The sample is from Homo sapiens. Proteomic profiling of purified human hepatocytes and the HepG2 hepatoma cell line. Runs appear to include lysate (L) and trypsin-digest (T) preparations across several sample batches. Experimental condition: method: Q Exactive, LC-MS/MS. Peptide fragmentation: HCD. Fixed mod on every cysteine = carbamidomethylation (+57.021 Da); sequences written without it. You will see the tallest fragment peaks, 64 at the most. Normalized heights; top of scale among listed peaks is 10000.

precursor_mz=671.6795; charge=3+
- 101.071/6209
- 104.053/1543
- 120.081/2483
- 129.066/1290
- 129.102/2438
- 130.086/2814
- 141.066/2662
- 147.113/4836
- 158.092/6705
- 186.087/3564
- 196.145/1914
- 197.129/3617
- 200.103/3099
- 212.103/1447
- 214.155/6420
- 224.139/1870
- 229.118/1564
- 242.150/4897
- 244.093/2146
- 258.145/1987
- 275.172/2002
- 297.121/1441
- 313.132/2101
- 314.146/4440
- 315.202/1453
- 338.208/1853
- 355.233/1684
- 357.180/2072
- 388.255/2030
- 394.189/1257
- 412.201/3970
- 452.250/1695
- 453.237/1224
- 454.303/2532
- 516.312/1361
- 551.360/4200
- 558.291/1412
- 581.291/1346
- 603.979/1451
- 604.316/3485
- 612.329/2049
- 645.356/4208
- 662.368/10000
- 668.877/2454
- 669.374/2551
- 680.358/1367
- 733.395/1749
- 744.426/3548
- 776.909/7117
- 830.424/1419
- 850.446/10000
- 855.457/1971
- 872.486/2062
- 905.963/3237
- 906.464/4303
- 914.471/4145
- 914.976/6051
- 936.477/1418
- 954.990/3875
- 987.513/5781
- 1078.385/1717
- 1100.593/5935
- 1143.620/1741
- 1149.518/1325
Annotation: y1 = 147.113, y4 = 454.303, y5 = 551.360, y10++ = 612.329, y11++ = 668.877, y12++ = 733.395, y13++ = 776.909, y14++ = 850.446, y15++ = 914.471, b2 = 186.087, b3 = 314.146, y1-H2O = 129.102, y1-NH3 = 130.086, y15-NH3++ = 905.963, b3-NH3 = 297.121, a2 = 158.092, Q immonium = 101.071, M immonium = 104.053, F immonium = 120.081, y11++ M+1 = 669.374, y15-NH3++ M+1 = 906.464, y15++ M+1 = 914.976
Shortlist:
* NAQFSEIQMERQPPPLK [0.99]
Mods: none; Chemical formula: C88H141N25O27S; Theoretical neutral mass: 2012.0149 Da; Precursor error: +0.9 ppm; Intensity explained: 44%; Protein match: Thiol S-methyltransferase TMT1B (TMT1B, Q6UX53); Position in protein: 214-230; Species: Homo sapiens